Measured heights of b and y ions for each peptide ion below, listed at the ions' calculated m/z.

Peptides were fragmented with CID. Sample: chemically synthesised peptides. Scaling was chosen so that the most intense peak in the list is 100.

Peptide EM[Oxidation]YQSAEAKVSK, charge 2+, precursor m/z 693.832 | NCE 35
234.145; 24 y2
277.085; 12 b2
331.198; 1 y6^2+
333.213; 25 y3
366.716; 1 y7^2+
410.232; 1 y8^2+
440.149; 9 b3
461.308; 20 y4
474.261; 3 y9^2+
532.345; 54 y5
555.793; 44 y10^2+
568.207; 6 b4
577.263; 1 b10^2+
629.311; 45 y11^2+
655.239; 4 b5
726.276; 5 b6
732.425; 38 y7
819.457; 100 y8
855.319; 10 b7
926.356; 10 b8
947.516; 28 y9
1054.451; 6 b9
1110.579; 57 y10
1153.519; 28 b10
1240.551; 14 b11
1257.614; 1 y11

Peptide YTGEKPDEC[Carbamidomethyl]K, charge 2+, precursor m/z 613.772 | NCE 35
265.118; 16 b2
290.142; 13 b5^2+
307.143; 70 y2
322.140; 3 b3
436.186; 47 y3
451.182; 28 b4
453.205; 1 y7^2+
460.703; 5 b8^2+
481.716; 47 y8^2+
532.240; 86 y9^2+
551.213; 14 y4
579.277; 29 b5
648.266; 100 y5
776.361; 48 y6
791.357; 76 b7
905.403; 10 y7
920.400; 88 b8
962.425; 52 y8
1063.472; 12 y9
1080.430; 19 b9

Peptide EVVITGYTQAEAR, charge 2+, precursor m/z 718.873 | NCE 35
229.118; 5 b2
246.156; 8 y2
328.187; 15 b3
338.175; 1 y6^2+
375.199; 8 y3
441.271; 16 b4
446.236; 18 y4
498.741; 3 y9^2+
542.318; 21 b5
555.283; 12 y10^2+
574.294; 15 y5
599.340; 7 b6
604.817; 29 y11^2+
654.351; 2 y12^2+
675.342; 44 y6
762.403; 14 b7
838.405; 22 y7
863.451; 8 b8
895.427; 93 y8
991.509; 6 b9
996.474; 100 y9
1062.547; 7 b10
1109.559; 38 y10
1191.589; 11 b11
1208.627; 9 y11
1262.626; 2 b12

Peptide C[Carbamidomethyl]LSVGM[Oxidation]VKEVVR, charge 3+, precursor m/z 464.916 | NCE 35
175.119; 1 y1
187.132; 1 y3^2+
274.122; 11 b2
274.187; 11 y2
315.700; 1 y5^2+
361.154; 3 b3
365.235; 1 y6^2+
373.256; 2 y3
446.225; 2 b8^2+
467.263; 3 y8^2+
502.298; 5 y4
510.746; 1 b9^2+
516.797; 11 y9^2+
517.244; 6 b5
560.280; 100 b10^2+
560.313; 100 y10^2+
609.815; 1 b11^2+
616.855; 6 y11^2+
630.393; 3 y5
664.279; 1 b6
729.462; 1 y6
763.348; 1 b7
876.497; 1 y7
891.443; 1 b8
933.519; 1 y8
1119.554; 1 b10
1119.619; 1 y10